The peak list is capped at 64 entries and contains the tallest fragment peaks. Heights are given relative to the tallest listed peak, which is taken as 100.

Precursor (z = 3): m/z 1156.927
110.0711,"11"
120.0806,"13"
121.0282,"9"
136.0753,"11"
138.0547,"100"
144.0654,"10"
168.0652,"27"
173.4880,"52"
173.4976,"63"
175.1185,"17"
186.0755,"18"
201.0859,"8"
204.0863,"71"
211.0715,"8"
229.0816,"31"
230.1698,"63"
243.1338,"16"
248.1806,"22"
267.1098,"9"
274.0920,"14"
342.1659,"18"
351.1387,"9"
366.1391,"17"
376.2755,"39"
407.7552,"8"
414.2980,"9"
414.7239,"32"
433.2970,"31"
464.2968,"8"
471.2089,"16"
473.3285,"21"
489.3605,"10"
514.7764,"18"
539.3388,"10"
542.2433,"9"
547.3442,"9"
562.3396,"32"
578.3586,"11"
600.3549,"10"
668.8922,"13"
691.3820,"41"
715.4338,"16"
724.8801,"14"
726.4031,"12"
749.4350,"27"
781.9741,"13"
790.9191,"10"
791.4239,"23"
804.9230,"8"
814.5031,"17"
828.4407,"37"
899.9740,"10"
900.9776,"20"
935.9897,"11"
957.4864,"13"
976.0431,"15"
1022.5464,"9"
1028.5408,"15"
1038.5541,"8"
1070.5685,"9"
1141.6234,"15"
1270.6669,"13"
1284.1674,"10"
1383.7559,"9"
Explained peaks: 376.2755 (y1); 433.2970 (y2); 562.3396 (y3); 691.3820 (y4); 828.4407 (y5); 414.7239 (y5++); 957.4864 (y6); 1070.5685 (y7); 600.3549 (b3); 1028.5408 (b6); 514.7764 (b6++); 1141.6234 (b7); 1270.6669 (b8); 1383.7559 (b9); 790.9191 (b11-H2O++); 110.0711 (Imm-H); 230.1698 (tag ion)
Candidate peptides: {"(+229.16)-QLEAEK(+100.02)LELQSALEEAEASLEHEEGK(+229.16)": "35%"}
Observed mass: 3467.759 Da

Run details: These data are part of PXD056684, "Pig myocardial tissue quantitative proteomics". Organism: Sus scrofa domesticus. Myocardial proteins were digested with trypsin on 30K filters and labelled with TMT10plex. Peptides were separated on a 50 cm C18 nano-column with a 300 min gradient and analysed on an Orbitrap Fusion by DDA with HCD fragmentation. Sample conditions: strain: Large White; material: myocardial tissue. The proteins were cleaved with trypsin. Mass spectrometer: Orbitrap Fusion. Fragmentation method: HCD.